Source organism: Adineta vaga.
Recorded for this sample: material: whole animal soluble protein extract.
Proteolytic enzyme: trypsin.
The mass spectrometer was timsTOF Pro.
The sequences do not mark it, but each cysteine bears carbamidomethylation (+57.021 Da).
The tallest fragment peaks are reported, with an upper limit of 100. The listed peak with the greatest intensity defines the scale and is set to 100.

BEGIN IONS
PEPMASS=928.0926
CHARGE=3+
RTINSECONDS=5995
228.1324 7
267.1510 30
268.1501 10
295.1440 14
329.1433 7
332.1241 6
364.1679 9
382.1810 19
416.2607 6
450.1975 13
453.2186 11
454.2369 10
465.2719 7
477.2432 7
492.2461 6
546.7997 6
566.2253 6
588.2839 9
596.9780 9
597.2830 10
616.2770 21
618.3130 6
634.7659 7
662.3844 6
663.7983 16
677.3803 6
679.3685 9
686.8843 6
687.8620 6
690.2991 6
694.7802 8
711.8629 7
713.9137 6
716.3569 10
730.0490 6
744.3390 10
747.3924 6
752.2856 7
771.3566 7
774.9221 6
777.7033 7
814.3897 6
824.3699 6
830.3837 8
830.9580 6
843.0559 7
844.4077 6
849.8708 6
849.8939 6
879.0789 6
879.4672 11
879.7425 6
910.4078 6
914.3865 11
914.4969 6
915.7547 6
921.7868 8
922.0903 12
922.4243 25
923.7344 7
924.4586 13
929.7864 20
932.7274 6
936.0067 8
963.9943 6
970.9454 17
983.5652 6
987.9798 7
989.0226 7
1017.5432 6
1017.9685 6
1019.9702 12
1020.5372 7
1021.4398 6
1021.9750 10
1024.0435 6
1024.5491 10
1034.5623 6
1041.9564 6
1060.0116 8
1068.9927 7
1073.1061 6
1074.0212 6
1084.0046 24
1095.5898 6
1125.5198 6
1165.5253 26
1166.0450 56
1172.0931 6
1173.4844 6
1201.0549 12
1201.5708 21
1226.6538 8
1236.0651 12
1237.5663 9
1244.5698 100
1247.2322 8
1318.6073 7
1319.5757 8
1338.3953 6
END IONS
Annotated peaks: a2 (267.15) | b2 (295.14) | b3-H2O (364.17) | b3 (382.18) | int. SAYQ (450.20) | b4 (453.22) | a5 (588.28) | b5 (616.28) | y10++ (663.80) | b6 (744.34) | y21+++ (879.08) | precursor-H2O+++ (922.09) | precursor-NH3+++ (922.42) | y17++ (1084.00) | y19++ (1201.05) | y20-NH3++ (1236.07) | y20++ (1244.57) | b21++ (1318.61)
Candidate: FFSAYQILDELEEEFTKWCQAK
Confidence: 60%
Observed mass: 2781.256 Da